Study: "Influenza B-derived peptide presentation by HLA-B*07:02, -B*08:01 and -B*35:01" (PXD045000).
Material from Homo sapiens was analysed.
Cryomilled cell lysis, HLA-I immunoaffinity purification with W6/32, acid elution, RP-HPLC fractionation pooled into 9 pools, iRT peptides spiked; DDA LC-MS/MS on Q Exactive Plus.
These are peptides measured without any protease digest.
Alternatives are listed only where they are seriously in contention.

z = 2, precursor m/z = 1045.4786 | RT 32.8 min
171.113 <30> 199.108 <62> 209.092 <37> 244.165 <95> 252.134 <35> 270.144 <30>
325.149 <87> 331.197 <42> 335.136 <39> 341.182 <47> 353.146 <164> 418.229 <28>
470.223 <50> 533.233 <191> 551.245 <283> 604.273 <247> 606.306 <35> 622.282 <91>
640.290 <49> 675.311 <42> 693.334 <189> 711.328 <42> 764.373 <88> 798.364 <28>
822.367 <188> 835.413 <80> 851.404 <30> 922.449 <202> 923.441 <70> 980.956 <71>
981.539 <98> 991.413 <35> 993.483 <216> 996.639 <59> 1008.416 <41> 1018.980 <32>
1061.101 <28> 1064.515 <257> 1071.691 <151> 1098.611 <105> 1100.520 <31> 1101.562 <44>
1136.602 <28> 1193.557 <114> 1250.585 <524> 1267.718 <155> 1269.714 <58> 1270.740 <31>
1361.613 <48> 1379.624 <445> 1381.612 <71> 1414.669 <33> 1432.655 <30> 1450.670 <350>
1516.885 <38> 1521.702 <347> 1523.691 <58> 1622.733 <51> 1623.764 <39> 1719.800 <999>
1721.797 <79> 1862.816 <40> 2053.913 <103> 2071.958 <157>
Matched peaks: y2 244.165, y3 331.197, y4 418.229, y6 606.306, y7 693.334, y8 764.373, y9 835.413, y10 922.449, y11 993.483, y12 1064.515, y13 1193.557, y14 1250.585, y15 1379.624, y16 1450.670, y17 1521.702, y18 1622.733, y19 1719.800, y22++ 980.956, b7 640.290, b8 711.328, y15-H2O 1361.613, y16-H2O 1432.655, y19-H2O++ 851.404, b2-H2O 209.092, b4-H2O 353.146, b6-H2O 551.245, b7-H2O 622.282, b9-H2O 822.367, b11-H2O 1008.416, a2 199.108, int PTA-H2O 252.134, int PTA 270.144, int PTAA 341.182, int PTAAE 470.223
Proposed peptides: {"EPGSPTAAEGEAASAASSTSSPK": "99%"}
Modified residues: none
Calculated monoisotopic mass: 2088.9447 Da
Precursor error: -1.0 ppm
Bond coverage: 18 of 22
Protein match: Myristoylated alanine-rich C-kinase substrate (MARCKS, P29966)
Measured neutral mass: 2088.943 Da